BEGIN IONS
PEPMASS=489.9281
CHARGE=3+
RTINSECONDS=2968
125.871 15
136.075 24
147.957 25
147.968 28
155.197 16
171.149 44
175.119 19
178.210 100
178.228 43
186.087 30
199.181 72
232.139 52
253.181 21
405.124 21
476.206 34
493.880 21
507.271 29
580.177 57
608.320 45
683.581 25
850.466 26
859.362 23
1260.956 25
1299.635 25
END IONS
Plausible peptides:
  VVANAYK(gg)TFANR (confidence 0.90)
Intensity explained: 23%; Backbone bonds with an ion: 4 of 11; From protein: Regulation of nuclear pre-mRNA domain-containing protein 2 (RPRD2, Q5VT52); Protein's organism: Homo sapiens; Residues the ladder does not order: V1-Y6, F9-N11
Matched peaks:
y1	175.12
y4	507.27
y5	608.32
y6	850.47
a2	171.15
imm(Y)	136.08

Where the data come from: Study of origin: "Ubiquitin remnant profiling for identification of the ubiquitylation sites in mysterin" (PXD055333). The sample is from Homo sapiens. Experimental condition: strain: HEK293T; material: cells; extract: K-ε-GG ubiquitin remnant peptide enrichment. The peptides come from proteins digested with trypsin. MS2 spectra: HCD, acquired on Orbitrap Fusion Lumos.